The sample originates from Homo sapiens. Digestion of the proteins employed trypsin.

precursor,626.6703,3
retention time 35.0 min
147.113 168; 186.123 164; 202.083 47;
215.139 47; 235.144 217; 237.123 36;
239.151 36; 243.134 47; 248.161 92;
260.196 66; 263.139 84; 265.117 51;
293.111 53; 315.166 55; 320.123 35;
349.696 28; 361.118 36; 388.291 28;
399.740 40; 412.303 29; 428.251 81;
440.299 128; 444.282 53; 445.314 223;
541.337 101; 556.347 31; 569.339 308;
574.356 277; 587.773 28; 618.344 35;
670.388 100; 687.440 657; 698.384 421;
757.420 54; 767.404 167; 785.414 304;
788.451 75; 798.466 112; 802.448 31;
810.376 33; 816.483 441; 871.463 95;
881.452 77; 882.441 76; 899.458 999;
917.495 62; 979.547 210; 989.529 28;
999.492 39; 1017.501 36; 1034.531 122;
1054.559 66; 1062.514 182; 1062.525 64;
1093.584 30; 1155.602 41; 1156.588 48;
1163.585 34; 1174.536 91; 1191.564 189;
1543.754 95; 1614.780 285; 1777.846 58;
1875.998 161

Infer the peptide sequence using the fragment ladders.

The precursor, m/z 626.6703 with charge state 3+, has neutral mass 1876.989 Da.

y ladder from the C-terminus, baseline water + proton = 19.018:
y1 147.113: +128.095 = K
y2 260.196: +113.083 = L/I
y3 388.291: +128.095 = K
y4 445.314: +57.023 = G
y5 574.356: +129.042 = E
y6 687.440: +113.084 = L/I
y7 816.483: +129.043 = E
y8 979.547: +163.064 = Y
y9 1093.584: +114.037 = N
MH+ minus the last y ion: 784.41 = a stretch that the mass alone does not identify

b-ion series, N-terminus onward, starting at 1.007 (a proton):
b? 440.299: +439.292 = a stretch that the mass alone does not identify
b? 569.339: +129.040 = E
b? 698.384: +129.045 = E
b? 785.414: +87.030 = S
b? 899.458: +114.044 = N
b? 1062.525: +163.067 = Y
b? 1191.564: +129.039 = E

So far the sequence reads [gap 439.292]EESNYELEGKLK, with masses in place of the unread parts. L = Leu or Ile.

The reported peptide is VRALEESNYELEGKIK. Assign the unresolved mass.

VRAL weighs 439.291, for the gap of 439.292.
Its calculated mass is 1876.989 Da, and the precursor gives 1876.989.

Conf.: 95%
Fragment ions:
147.113	y1+
186.123	internal GK
202.083	internal SN
215.139	internal LE-CO
239.151	b2-NH3+
243.134	internal LE
260.196	y2+
265.117	internal YE-CO
293.111	internal YE
315.166	internal EGK
349.696	b6++
388.291	y3+
399.740	y7-H2O++
412.303	a4+
428.251	internal LEGK
440.299	b4+
445.314	y4+
556.347	y5-H2O+
569.339	b5+
574.356	y5+
587.773	b10-NH3++
670.388	a6+
687.440	y6+
698.384	b6+
757.420	a7+
767.404	b7-H2O+
785.414	b7+
798.466	y7-H2O+
816.483	y7+
871.463	a8+
881.452	b8-H2O+
899.458	b8+
979.547	y8+
1034.531	a9+
1062.525	b9+
1093.584	y9+
1163.585	y10-NH3+
1174.536	b10-NH3+
1191.564	b10+